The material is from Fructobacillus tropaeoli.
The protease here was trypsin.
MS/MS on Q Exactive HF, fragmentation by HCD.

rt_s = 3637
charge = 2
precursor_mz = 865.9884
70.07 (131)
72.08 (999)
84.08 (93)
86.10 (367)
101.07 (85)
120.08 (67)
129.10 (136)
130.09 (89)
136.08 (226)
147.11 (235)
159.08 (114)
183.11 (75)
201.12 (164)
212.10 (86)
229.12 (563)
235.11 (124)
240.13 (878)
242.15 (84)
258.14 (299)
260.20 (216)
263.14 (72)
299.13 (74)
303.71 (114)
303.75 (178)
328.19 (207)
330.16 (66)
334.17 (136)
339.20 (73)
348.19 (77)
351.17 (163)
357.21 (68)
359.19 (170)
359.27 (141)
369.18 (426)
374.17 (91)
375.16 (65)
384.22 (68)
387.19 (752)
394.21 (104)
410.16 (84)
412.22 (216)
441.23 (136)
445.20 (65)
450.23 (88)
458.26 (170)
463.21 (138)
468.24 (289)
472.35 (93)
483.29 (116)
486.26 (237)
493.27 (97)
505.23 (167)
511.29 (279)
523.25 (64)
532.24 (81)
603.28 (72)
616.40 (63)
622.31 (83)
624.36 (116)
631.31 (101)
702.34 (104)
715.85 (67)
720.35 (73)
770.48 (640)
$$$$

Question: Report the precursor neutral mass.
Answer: That works out to 1729.962 Da: (m/z − 1.00728) × 2.

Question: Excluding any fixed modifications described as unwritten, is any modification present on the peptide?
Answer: No, none to report.

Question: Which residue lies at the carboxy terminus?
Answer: K, lysine.

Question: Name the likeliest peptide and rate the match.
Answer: GTVEVYAIQPGGSLVLK - 99%

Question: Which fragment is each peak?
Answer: 70.07 is P immonium, 72.08 is V immonium, 84.08 is K-NH3 immonium, 86.10 is L/I immonium, 101.07 is Q immonium, 129.10 is y1-H2O, 130.09 is y1-NH3, 136.08 is Y immonium, 147.11 is y1, 159.08 is b2, 183.11 is int(TV-H2O), 201.12 is int(TV), 212.10 is int(PGG), 229.12 is int(VE), 235.11 is int(YA), 240.13 is b3-H2O, 242.15 is int(IQ), 258.14 is b3, 260.20 is y2, 263.14 is int(VY), 299.13 is int(PGGS), 328.19 is int(VEV), 330.16 is int(TVE), 334.17 is int(VYA), 339.20 is int(IQP), 348.19 is int(YAI), 357.21 is int(GSLV), 359.19 is a4, 359.27 is y3, 369.18 is b4-H2O, 387.19 is b4, 412.22 is int(PGGSL), 468.24 is b5-H2O, 472.35 is y4, 486.26 is b5, 511.29 is int(PGGSLV), 616.40 is y6, 631.31 is b6-H2O, 702.34 is b7-H2O, 720.35 is b7, 770.48 is y8

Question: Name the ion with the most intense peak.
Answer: It is V immonium at m/z 72.08: the immonium ion of valine.

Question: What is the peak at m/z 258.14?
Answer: At m/z 258.14: b3, corresponding to the first 3 residues (GTV), charge 1+.

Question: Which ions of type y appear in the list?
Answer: y1, y2, y3, y4, y6 and y8.